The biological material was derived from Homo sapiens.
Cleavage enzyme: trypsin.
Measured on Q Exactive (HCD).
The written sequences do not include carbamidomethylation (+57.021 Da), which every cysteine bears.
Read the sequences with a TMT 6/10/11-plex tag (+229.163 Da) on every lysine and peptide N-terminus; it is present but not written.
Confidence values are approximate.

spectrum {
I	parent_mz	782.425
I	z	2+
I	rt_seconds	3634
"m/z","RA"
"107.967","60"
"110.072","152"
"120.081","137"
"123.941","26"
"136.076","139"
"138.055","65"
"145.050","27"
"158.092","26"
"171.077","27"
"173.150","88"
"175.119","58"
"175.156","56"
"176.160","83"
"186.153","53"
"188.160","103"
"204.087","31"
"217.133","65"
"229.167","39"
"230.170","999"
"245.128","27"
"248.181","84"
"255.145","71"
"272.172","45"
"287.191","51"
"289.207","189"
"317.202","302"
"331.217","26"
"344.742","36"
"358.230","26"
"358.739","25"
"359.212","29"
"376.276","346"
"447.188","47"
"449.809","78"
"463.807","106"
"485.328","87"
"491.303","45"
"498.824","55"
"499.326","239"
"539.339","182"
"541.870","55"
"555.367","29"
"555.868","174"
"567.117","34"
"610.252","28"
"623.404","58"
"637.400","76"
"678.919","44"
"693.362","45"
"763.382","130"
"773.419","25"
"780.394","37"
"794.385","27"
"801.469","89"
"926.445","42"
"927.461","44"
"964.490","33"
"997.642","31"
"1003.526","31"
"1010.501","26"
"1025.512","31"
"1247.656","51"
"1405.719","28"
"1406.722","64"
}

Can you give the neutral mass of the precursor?
1562.835 Da = 2 × (m/z − 1.00728).

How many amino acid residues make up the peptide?
9 residues long.

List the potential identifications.
SPFSDYVYK, probability 0.99

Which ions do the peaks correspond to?
120.081 (F immonium), 136.076 (Y immonium), 230.170 (cleaved tag), 289.207 (a1), 317.202 (b1), 376.276 (y1), 447.188 (int(PFSD)), 539.339 (y2), 610.252 (int(PFSDY)), 763.382 (b5), 773.419 (precursor-H2O++), 801.469 (y4), 926.445 (b6), 1003.526 (y6), 1025.512 (b7), 1247.656 (y8)

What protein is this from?
Dihydropyrimidinase-related protein 3 (DPYSL3, Q14195), residues 472 to 480.